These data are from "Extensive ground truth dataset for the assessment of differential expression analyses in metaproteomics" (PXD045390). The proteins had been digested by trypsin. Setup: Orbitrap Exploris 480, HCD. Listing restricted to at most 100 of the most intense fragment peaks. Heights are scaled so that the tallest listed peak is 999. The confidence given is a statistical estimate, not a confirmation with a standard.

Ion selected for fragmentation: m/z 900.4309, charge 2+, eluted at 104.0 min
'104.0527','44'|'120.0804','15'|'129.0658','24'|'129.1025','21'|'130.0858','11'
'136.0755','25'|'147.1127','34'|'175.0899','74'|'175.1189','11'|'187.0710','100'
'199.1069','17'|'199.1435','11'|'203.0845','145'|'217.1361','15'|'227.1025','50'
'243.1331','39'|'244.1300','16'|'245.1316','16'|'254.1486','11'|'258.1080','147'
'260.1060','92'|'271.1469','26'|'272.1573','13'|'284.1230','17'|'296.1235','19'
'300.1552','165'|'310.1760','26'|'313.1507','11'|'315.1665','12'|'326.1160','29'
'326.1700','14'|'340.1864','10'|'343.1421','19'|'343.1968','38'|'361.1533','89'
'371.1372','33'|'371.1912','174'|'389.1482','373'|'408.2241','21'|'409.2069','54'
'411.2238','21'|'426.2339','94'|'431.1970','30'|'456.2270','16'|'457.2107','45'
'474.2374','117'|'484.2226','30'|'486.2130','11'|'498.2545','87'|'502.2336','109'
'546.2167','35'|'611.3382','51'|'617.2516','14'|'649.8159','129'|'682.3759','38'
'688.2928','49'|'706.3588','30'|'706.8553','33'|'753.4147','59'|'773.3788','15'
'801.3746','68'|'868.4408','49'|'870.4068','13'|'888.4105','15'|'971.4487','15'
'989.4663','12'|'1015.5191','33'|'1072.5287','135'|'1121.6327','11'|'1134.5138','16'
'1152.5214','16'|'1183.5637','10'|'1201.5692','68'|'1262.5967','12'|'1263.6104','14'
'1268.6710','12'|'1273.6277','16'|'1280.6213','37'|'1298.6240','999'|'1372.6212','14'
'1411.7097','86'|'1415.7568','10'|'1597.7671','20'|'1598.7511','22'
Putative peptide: MAGELPEGFDAAISTYK
Match confidence: secure
Modifications: none
Error: +1.4 ppm
Precursor neutral mass: 1798.847 Da
What each peak is: [(104.0527, "M immonium"), (120.0804, "F immonium"), (129.0658, "internal AG"), (129.1025, "y1-H2O"), (130.0858, "y1-NH3"), (136.0755, "Y immonium"), (147.1127, "y1"), (175.0899, "a2"), (187.0710, "internal GE"), (199.1069, "internal PE-CO"), (203.0845, "b2"), (227.1025, "internal PE"), (243.1331, "internal EL"), (258.1080, "internal AGE"), (260.1060, "b3"), (284.1230, "internal PEG"), (300.1552, "internal GEL"), (310.1760, "y2"), (340.1864, "internal ELP"), (343.1968, "internal AAIS"), (361.1533, "a4"), (371.1372, "b4-H2O"), (371.1912, "internal AGEL"), (389.1482, "b4"), (411.2238, "y3"), (474.2374, "a5"), (484.2226, "b5-H2O"), (498.2545, "y4"), (502.2336, "b5"), (546.2167, "internal PEGFD"), (611.3382, "y5"), (617.2516, "internal PEGFDA"), (649.8159, "y12 2+"), (682.3759, "y6"), (706.3588, "y13 2+"), (706.8553, "y13 2+ isotope"), (753.4147, "y7"), (868.4408, "y8"), (1072.5287, "y10"), (1183.5637, "y11-H2O"), (1201.5692, "y11"), (1280.6213, "y12-H2O"), (1298.6240, "y12"), (1411.7097, "y13"), (1597.7671, "y15")]